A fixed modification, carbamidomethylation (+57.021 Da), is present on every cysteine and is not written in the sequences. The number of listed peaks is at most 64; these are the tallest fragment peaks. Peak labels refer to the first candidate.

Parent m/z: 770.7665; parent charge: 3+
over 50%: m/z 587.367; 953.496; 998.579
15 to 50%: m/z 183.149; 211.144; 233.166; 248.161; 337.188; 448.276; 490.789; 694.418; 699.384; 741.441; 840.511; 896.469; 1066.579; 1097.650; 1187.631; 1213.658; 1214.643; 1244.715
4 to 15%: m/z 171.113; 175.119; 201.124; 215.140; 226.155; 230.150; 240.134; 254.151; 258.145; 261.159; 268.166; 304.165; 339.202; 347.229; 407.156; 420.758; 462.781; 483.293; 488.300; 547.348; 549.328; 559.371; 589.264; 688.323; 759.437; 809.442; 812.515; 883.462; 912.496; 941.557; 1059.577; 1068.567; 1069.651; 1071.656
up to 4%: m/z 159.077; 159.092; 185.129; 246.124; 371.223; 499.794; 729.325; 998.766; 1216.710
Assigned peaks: 248.161 y2, 347.229 y3, 448.276 y4, 547.348 y5, 694.418 y6, 809.442 y7, 896.469 y8, 953.496 y9, 1066.579 y10, 1213.658 y11, 488.300 b4, 587.367 b5, 741.441 b7, 371.223 b7^2, 840.511 b8, 420.758 b8^2, 941.557 b9, 998.579 b10, 499.794 b10^2, 1097.650 b11, 549.328 b11^2, 1244.715 b12, 230.150 y2-H2O, 490.789 b10-H2O^2, 559.371 a5, 812.515 a8, 1069.651 a11, 159.077 internal TG, 171.113 internal AV, 201.124 internal VT, 233.166 internal IF-CO, 240.134 internal GVT-H2O, 254.151 internal VPG, 258.145 internal GVT, 261.159 internal IF, 268.166 internal AVP, 304.165 internal GVF, 407.156 internal GSDF
Putative peptide: RIFAVPGVTGVFLGSDFVTVTK
Estimated probability: 99%
Other possibilities: -
Precursor error: -0.3 ppm; Cleavages seen: 16 of 21; Neutral mass: 2309.278 Da; Residues whose order the peaks leave open: R1-A4, P6-G7, T21-K22

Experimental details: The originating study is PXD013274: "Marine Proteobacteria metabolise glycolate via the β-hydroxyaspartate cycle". Sample origin: Paracoccus denitrificans PD1222. Experimental condition: strain: PD1222; material: cells; time: mid-exponential phase; extract: SDS lysate, tryptic peptides (SP3). The digestion used trypsin. The instrument used was Q Exactive.